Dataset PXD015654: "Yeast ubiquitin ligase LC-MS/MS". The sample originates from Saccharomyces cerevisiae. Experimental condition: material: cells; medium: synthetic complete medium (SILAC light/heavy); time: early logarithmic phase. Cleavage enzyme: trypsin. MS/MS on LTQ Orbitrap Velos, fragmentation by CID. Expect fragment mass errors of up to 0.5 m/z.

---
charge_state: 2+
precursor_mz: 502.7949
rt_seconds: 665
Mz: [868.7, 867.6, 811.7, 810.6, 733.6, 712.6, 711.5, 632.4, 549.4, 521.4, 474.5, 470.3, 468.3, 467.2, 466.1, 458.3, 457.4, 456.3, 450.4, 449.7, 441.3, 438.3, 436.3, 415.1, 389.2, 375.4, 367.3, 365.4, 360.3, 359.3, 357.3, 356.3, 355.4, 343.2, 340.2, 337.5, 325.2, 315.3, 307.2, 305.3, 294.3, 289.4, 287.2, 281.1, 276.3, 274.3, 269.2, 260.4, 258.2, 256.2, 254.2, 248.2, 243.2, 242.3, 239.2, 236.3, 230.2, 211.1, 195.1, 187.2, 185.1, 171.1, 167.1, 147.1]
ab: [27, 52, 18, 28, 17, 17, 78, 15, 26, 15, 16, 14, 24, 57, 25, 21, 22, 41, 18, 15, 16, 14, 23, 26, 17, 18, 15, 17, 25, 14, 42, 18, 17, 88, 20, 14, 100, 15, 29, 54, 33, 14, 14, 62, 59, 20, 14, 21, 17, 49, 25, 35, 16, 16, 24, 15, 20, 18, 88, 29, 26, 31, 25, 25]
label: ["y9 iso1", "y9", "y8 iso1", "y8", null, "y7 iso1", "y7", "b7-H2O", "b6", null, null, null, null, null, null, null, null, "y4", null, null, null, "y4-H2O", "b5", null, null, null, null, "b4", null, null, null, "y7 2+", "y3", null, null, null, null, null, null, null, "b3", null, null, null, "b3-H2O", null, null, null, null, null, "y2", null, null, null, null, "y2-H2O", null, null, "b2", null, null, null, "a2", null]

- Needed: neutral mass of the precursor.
  1003.575 Da. Working: subtract the proton mass 1.00728 from the m/z, then multiply by 2.

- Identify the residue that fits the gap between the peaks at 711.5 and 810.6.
  A residue mass of 99.1, that of valine (V), matches the observed gap of 99.1.

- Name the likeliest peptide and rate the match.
  HGVAAITTTK[Label:13C(6)] (confidence 99%)

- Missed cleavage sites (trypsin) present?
  No missed sites.

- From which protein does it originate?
  Phospho-2-dehydro-3-deoxyheptonate aldolase, tyrosine-inhibited (ARO4, P32449), residues 230 to 239.

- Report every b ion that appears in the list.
  b2, b3, b4, b5 and b6.

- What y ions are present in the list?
  y2, y3, y4, y7, y8 and y9.